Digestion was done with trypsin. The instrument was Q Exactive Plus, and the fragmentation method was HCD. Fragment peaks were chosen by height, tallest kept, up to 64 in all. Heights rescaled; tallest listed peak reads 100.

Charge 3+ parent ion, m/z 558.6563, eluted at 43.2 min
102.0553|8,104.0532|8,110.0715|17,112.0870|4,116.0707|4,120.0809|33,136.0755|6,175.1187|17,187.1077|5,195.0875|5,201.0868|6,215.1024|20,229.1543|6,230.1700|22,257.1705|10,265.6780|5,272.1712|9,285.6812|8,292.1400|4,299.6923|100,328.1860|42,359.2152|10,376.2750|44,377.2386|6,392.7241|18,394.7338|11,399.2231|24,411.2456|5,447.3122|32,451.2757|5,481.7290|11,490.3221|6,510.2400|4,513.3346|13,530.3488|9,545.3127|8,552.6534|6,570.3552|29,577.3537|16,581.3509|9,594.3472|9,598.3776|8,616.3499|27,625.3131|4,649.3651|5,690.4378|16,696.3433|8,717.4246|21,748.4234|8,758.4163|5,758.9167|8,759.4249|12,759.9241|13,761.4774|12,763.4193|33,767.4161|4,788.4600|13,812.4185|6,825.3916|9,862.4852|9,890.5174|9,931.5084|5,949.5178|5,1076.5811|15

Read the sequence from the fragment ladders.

The neutral mass of the precursor (m/z 558.6563, 3+) is 1672.947 Da.

y series, reading in from the C-terminus, initial value water plus a proton (19.018):
y1 175.1187: +156.1009 = R
y2 272.1712: +97.0525 = P
y(n) 598.3776: +326.2064 = a gap (residues unknown)
From the last y ion to the intact peptide (MH+): 1075.58 = a gap (residues unknown)

b ladder as read from the N-terminus, with a proton (1.007) as the base:
b1 377.2386: +376.2313 = F with the terminal +229.16
b2 490.3221: +113.0835 = L/I
b3 577.3537: +87.0316 = S
b4 690.4378: +113.0841 = L/I
b5 761.4774: +71.0396 = A
b6 890.5174: +129.0400 = E
b(n) 1076.5811: +186.0637 = possibly W, or A + D, or E + G

That gives [TMT6plex]-FLSLAE[gap 186.0637][gap 326.2064]PR; these steps do not settle the rest. Read L as L or I.

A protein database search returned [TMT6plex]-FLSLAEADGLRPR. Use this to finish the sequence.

186.0637 Da is AD, whose residues add up to 186.064.
326.2064 Da is GLR, whose residues add up to 326.207.
The whole peptide comes to 1672.946 Da, against 1672.947 measured.

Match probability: 99%
What each peak is: 175.1187 -> y(1)+ +R, 272.1712 -> y(2)+ +P, 598.3776 -> y(5)+ +GLR, 299.6923 -> y(5)++, 392.7241 -> y(7)++ +AD, 649.3651 -> y(12)++, 377.2386 -> b(1)+ +[TMT6plex]-F, 490.3221 -> b(2)+ +L, 577.3537 -> b(3)+ +S, 690.4378 -> b(4)+ +L, 761.4774 -> b(5)+ +A, 890.5174 -> b(6)+ +E, 1076.5811 -> b(8)+ +AD, 411.2456 -> y(3)-NH3+, 581.3509 -> y(5)-NH3+, 767.4161 -> y(7)-NH3+, 552.6534 -> precursor-H2O+++, 102.0553 -> immonium E, 112.0870 -> immonium R-NH3, 120.0809 -> immonium F, 230.1700 -> tag ion
Likely co-fragmented peptide: [TMT6plex]-VSEAFVSMM[Oxidation]AK[TMT6plex] (3+), giving 376.2750 -> y(1)+, 447.3122 -> y(2)+, 545.3127 -> b(3)+, 594.3472 -> y(3)+, 616.3499 -> b(4)+, 763.4193 -> b(5)+, 812.4185 -> y(5)+, 862.4852 -> b(6)+, 949.5178 -> b(7)+